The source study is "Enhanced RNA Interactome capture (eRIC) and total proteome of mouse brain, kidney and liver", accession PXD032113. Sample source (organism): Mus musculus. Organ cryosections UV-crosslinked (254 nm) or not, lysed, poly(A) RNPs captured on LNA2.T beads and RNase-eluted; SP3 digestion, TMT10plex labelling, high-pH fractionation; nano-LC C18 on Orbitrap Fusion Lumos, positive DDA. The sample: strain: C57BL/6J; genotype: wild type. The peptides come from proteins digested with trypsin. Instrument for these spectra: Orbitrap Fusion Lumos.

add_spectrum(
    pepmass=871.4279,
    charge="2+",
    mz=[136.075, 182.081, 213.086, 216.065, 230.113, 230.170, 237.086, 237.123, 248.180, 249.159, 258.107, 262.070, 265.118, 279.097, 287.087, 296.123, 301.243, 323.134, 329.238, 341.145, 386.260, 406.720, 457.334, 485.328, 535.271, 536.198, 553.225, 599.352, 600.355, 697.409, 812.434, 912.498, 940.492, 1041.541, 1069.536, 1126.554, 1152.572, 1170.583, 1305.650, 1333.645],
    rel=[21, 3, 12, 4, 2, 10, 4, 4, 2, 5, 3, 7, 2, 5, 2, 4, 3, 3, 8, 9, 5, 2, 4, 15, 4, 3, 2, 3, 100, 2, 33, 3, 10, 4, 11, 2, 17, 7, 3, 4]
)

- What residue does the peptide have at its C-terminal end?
  The residue is tyrosine (Y).

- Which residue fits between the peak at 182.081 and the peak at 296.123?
  For a gap of 114.042, the match is asparagine (N), with residue mass 114.043.

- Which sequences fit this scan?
  (tmt)-VGVDPDQETYINY - high

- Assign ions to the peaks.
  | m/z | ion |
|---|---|
| 136.075 | imm. Y |
| 182.081 | y1 |
| 213.086 | DP internal |
| 230.113 | QE-CO internal |
| 230.170 | whole tag |
| 237.123 | TY-CO internal |
| 258.107 | QE internal |
| 265.118 | TY internal |
| 279.097 | y2-NH3 |
| 296.123 | y2 |
| 301.243 | a1 |
| 329.238 | b1 |
| 341.145 | PDQ internal |
| 386.260 | b2 |
| 457.334 | a3 |
| 485.328 | b3 |
| 600.355 | b4 |
| 697.409 | b5 |
| 812.434 | b6 |
| 912.498 | a7 |
| 940.492 | b7 |
| 1041.541 | a8 |
| 1069.536 | b8 |
| 1152.572 | b9-H2O |
| 1170.583 | b9 |
| 1305.650 | a10 |
| 1333.645 | b10 |

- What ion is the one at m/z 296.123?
  m/z 296.123 is assigned as y2, that is, the last 2 residues (NY), charge 1+.

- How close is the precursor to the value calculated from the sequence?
  Calculated m/z 871.4277 implies an error of +0.2 ppm.